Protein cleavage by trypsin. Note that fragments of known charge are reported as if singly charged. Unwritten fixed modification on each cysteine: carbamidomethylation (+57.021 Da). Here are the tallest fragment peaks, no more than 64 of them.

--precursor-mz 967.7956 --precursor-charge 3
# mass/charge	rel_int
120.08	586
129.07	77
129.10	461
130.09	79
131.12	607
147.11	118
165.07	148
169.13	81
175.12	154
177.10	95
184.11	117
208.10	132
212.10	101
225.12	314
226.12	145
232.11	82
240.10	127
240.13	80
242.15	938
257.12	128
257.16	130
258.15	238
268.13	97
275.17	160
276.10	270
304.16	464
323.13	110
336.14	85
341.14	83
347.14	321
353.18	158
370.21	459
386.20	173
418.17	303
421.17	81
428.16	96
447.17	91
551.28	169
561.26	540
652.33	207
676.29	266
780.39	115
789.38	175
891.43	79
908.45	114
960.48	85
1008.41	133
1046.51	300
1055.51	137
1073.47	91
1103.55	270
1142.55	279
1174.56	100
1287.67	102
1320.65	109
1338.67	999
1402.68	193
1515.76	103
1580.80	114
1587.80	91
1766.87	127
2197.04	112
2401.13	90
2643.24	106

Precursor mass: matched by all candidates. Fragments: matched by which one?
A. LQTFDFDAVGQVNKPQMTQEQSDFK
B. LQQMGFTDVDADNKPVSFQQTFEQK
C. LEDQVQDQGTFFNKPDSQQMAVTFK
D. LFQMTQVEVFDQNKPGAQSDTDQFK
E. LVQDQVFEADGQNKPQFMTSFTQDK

Chosen: B (LQQMGFTDVDADNKPVSFQQTFEQK).

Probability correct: 99%
Fragment ions:
1338.67,y11
242.15,b2
120.08,imm. F
129.10,y1-H2O
370.21,b3
225.12,b2-NH3
1142.55,y9
258.15,y2-NH3
652.33,y5
386.20,y3-H2O
551.28,y4
275.17,y2
353.18,b3-NH3
1055.51,y8
257.16,y2-H2O
257.12,internal QQ
1766.87,y15
147.11,y1
780.39,y6
1580.80,y13
908.45,y7
2197.04,y19
1320.65,y11-H2O
2401.13,y21
421.17,internal GFTD
891.43,y7-NH3
130.09,y1-NH3